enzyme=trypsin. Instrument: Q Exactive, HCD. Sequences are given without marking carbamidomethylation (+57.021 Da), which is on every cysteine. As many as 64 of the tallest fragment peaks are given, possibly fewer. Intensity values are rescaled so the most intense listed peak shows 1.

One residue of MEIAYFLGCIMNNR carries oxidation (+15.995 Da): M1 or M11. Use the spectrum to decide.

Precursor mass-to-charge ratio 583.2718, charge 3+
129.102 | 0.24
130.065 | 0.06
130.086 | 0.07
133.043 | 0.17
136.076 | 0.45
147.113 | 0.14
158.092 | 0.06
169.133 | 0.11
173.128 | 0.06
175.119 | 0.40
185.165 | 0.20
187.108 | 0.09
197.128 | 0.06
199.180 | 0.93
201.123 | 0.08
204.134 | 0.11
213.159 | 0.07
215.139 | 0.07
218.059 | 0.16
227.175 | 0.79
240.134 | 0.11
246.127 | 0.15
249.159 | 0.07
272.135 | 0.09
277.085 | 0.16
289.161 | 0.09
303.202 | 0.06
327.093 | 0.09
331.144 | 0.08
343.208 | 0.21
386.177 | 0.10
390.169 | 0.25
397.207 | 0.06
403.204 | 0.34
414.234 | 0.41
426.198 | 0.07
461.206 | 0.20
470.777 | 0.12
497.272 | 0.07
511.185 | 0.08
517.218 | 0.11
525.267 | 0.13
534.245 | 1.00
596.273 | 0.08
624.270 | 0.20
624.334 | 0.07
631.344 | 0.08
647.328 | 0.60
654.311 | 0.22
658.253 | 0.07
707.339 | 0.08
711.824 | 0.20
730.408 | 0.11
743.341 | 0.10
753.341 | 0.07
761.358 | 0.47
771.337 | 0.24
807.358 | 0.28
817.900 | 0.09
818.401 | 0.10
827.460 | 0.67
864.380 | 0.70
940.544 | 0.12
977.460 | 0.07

M1 accounts for y4 at 534.245, y5 at 647.328 and y7 at 864.380, which M11 cannot do. The modification is placed on M1, which gives M(ox)EIAYFLGCIMNNR.

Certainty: almost certain, 99%
Peak identities: 534.245 is y4, 864.380 is y7, 647.328 is y5, 136.076 is imm Y, 175.119 is y1, 403.204 is y3, 807.358 is y6, 390.169 is b3, 771.337 is b6, 461.206 is b4, 624.270 is b5, 133.043 is imm C(cam), 218.059 is int GC, 277.085 is b2, 517.218 is y4-NH3, 386.177 is y3-NH3, 743.341 is a6, 272.135 is y2-NH3, 289.161 is y2, 707.339 is b6-CH4SO, 331.144 is int LGC, 596.273 is a5, 977.460 is y8, 158.092 is y1-NH3, 397.207 is b4-CH4SO
Looks chimeric with: LLLPVDNVVGK, charge 2, m/z 583.86; its peaks: 147.113 is y1, 204.134 is y2, 227.175 is b2, 303.202 is y3, 631.344 is y6, 730.408 is y7, 827.460 is y8, 940.544 is y9